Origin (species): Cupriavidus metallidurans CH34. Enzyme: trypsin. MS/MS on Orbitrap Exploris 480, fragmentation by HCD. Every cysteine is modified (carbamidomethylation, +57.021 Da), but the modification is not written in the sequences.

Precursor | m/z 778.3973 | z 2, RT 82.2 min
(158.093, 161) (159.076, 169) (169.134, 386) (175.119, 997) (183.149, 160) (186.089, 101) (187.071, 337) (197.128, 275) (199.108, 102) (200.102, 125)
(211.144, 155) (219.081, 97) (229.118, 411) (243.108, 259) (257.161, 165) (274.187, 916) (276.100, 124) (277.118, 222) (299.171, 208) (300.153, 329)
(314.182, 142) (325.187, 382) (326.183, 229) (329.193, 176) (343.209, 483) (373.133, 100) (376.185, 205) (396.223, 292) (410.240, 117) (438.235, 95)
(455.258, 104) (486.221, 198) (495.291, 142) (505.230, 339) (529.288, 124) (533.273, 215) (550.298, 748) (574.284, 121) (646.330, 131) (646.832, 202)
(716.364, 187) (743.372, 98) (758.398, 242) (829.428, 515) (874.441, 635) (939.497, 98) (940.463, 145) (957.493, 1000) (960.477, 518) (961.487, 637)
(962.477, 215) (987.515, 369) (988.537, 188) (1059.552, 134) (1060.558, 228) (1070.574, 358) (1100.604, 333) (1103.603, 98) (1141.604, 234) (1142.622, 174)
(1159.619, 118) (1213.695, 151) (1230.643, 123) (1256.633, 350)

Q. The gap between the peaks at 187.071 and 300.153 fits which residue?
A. Difference 113.082, in line with leucine or isoleucine (L/I) (residue mass 113.084).

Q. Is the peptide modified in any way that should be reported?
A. No, there is none to report.

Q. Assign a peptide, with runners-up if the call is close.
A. GELDAIQAQTWPAR
Confidence in the match: very high

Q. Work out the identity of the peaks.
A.
y8: 957.493
y1: 175.119
y7: 829.428
y3: 343.209
y9: 1070.574
y11: 1256.633
b2: 187.071
b3: 300.153
y6: 758.398
y10: 1141.604
y3-NH3: 326.183
b5: 486.221
a2: 159.076
y1-NH3: 158.093
y8-NH3: 940.463
y4: 529.288
y8-H2O: 939.497